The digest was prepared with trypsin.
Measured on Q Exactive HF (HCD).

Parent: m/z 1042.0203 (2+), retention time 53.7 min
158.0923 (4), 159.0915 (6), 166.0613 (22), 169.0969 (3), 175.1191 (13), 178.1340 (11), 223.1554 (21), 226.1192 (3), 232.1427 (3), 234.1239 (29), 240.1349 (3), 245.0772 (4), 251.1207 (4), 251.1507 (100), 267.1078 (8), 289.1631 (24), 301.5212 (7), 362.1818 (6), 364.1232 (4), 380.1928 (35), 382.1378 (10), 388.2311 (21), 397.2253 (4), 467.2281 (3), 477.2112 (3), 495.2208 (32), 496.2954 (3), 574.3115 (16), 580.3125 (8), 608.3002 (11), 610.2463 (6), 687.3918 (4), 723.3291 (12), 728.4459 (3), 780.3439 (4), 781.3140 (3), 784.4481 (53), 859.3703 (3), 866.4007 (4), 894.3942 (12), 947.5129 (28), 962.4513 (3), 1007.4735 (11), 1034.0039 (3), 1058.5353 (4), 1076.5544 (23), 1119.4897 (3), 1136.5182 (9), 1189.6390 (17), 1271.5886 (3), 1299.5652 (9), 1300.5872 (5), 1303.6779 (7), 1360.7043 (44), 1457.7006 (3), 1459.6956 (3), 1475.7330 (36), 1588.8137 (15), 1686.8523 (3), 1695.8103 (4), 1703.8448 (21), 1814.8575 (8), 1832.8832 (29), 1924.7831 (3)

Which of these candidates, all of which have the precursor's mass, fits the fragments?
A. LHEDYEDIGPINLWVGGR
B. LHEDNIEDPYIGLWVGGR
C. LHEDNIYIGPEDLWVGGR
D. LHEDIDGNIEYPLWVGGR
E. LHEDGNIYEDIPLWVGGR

D
b and y ions matched in the spectrum: 13 for A, 13 for B, 13 for C, 26 for D and 15 for E.

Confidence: almost certain, 99%
Fragment matches: b2 (251.1507), y7 (784.4481), y12 (1360.7043), y13 (1475.7330), b3 (380.1928), b4 (495.2208), y16 (1832.8832), y8 (947.5129), y3 (289.1631), y9 (1076.5544), y15 (1703.8448), a2 (223.1554), y4 (388.2311), y10 (1189.6390), y5 (574.3115), y14 (1588.8137), y1 (175.1191), b8 (894.3942), b6 (723.3291), b9 (1007.4735), b5 (608.3002), int HED (382.1378), b10 (1136.5182), int HE (267.1078), a5 (580.3125), y16-18 (1814.8575), y11 (1303.6779), b3-18 (362.1818), imm. W (159.0915), y6 (687.3918), int PLW (397.2253), int ED (245.0772), y9-18 (1058.5353), int HED-18 (364.1232), b14 (1695.8103), y1-17 (158.0923), a8 (866.4007), b7 (780.3439), a4 (467.2281), b10-17 (1119.4897), b4-18 (477.2112), int PLWV (496.2954), y2 (232.1427)